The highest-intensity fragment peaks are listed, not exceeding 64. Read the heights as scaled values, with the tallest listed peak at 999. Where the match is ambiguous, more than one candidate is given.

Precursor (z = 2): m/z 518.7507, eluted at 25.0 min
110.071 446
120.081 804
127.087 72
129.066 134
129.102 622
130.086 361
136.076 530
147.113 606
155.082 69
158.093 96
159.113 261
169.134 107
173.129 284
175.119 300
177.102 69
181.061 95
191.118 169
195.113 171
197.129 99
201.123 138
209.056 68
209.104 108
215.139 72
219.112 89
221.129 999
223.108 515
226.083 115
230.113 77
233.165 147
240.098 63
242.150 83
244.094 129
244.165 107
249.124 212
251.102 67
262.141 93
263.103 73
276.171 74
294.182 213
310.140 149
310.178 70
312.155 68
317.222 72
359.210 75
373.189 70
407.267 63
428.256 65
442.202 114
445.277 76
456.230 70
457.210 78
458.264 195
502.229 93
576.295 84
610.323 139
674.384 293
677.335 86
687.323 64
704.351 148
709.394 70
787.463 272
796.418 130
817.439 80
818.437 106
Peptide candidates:
1. ENEEQLFK	0.95
Modifications: none
Formula: C45H69N11O17
Error: -0.4 ppm
Protein: Pleckstrin homology domain-containing family M member 2 (PLEKHM2, Q8IWE5)
Residues: 603-610
Taxon: Homo sapiens
Measured neutral mass: 1035.487 Da
Assigned peaks:
110.071 446 ?
120.081 804 Imm-F
127.087 72 ?
129.066 134 ?
129.102 622 y_1-H2O
130.086 361 y_1-NH3
136.076 530 ?
147.113 606 y_1
155.082 69 ?
158.093 96 ?
159.113 261 ?
169.134 107 ?
173.129 284 ?
175.119 300 ?
177.102 69 ?
181.061 95 ?
191.118 169 ?
195.113 171 ?
197.129 99 ?
201.123 138 ?
209.056 68 ?
209.104 108 ?
215.139 72 ?
219.112 89 ?
221.129 999 ?
223.108 515 ?
226.083 115 b_2-H2O
230.113 77 ?
233.165 147 ?
240.098 63 ?
242.150 83 ?
244.094 129 b_2
244.165 107 ?
249.124 212 ?
251.102 67 ?
262.141 93 ?
263.103 73 ?
276.171 74 y_2-H2O
294.182 213 y_2
310.140 149 ?
310.178 70 ?
312.155 68 ?
317.222 72 ?
359.210 75 ?
373.189 70 ?
407.267 63 y_3
428.256 65 ?
442.202 114 ?
445.277 76 ?
456.230 70 ?
457.210 78 ?
458.264 195 ?
502.229 93 ?
576.295 84 ?
610.323 139 ?
674.384 293 ?
677.335 86 ?
687.323 64 ?
704.351 148 ?
709.394 70 ?
787.463 272 ?
796.418 130 ?
817.439 80 ?
818.437 106 ?

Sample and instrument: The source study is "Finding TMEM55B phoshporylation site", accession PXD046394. Organism of origin: Homo sapiens. Recorded for this sample: strain: U2OS; material: cells; genotype: TMEM55B wild type-GFP expression (adenovirus); treatment: sodium arsenite; dose: 300 µM; time: 2 h; extract: GFP pull-down, gel band, chymotrypsin digest. MS instrument: Orbitrap Fusion Lumos | fragmentation: HCD.